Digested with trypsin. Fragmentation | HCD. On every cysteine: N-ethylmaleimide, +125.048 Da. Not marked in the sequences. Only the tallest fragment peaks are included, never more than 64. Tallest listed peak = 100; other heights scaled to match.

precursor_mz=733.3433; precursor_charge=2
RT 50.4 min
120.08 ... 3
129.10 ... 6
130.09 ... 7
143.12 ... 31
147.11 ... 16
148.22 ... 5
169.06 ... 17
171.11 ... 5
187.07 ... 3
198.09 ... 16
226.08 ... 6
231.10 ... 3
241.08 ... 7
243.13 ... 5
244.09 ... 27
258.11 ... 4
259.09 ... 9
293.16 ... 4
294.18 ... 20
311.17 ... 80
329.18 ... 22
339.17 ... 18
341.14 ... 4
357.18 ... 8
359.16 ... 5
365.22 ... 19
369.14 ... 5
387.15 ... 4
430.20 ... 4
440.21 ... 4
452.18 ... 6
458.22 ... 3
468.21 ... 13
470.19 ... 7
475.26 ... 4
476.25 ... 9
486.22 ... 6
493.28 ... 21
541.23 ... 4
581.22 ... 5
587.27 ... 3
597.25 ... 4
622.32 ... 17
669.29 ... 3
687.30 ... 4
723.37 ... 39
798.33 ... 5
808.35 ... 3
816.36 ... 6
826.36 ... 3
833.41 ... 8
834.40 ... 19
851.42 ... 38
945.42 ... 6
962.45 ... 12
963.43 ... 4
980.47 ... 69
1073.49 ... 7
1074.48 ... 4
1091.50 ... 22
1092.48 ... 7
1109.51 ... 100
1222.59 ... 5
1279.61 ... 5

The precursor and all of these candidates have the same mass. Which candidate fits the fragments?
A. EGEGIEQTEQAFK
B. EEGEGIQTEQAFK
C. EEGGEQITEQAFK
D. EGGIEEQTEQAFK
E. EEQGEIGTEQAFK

Answer: D

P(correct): 99%
Identified fragments: 120.08 imm(F), 129.10 y1-H2O, 130.09 y1-NH3, 143.12 int(GI-CO), 147.11 y1, 169.06 b2-H2O, 171.11 int(GI), 187.07 b2, 226.08 b3-H2O, 231.10 int(TE), 241.08 int(EE-H2O), 243.13 int(IE), 244.09 b3, 258.11 int(EQ), 259.09 int(EE), 294.18 y2, 329.18 a4, 339.17 b4-H2O, 341.14 int(EQT-H2O), 357.18 b4, 359.16 int(EQT), 365.22 y3, 369.14 int(EEQ-H2O), 387.15 int(EEQ), 430.20 int(TEQA), 458.22 a5, 468.21 b5-H2O, 475.26 y4-H2O, 476.25 y4-NH3, 486.22 b5, 493.28 y4, 597.25 b6-H2O, 622.32 y5, 723.37 y6, 826.36 b8-H2O, 833.41 y7-H2O, 834.40 y7-NH3, 851.42 y7, 962.45 y8-H2O, 980.47 y8, 1091.50 y9-H2O, 1092.48 y9-NH3, 1109.51 y9, 1222.59 y10, 1279.61 y11